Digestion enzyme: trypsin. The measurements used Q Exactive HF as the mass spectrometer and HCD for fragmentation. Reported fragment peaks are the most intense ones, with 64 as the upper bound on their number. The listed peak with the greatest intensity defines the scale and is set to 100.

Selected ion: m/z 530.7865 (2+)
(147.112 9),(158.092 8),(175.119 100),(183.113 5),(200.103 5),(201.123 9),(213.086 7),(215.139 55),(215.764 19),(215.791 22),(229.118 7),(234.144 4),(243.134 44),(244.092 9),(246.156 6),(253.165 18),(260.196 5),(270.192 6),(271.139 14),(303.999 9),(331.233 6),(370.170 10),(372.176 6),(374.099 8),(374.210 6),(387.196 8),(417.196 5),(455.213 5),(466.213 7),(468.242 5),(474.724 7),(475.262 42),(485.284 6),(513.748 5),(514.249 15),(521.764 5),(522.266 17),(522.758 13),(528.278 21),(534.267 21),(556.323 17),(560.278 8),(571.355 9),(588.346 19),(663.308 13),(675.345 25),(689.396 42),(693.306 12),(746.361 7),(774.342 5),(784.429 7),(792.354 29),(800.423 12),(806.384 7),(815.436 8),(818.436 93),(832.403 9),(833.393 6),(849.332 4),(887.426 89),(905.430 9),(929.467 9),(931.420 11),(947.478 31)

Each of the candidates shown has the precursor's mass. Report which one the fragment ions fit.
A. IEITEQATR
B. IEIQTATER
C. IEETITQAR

Option C, IEETITQAR. b and y ions with a match: 5 for A, 4 for B and 10 for C.

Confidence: 0.99
Peak assignments:
- y1, 175.12
- y2, 246.16
- y3, 374.21
- y4, 475.26
- y5, 588.35
- y6, 689.40
- y7, 818.44
- y8, 947.48
- b2, 243.13
- b3, 372.18
- y1-NH3, 158.09
- y7-H2O, 800.42
- y8-H2O, 929.47
- b4-H2O, 455.21
- a2, 215.14
- p-NH3²⁺, 522.27
- internal QA, 200.10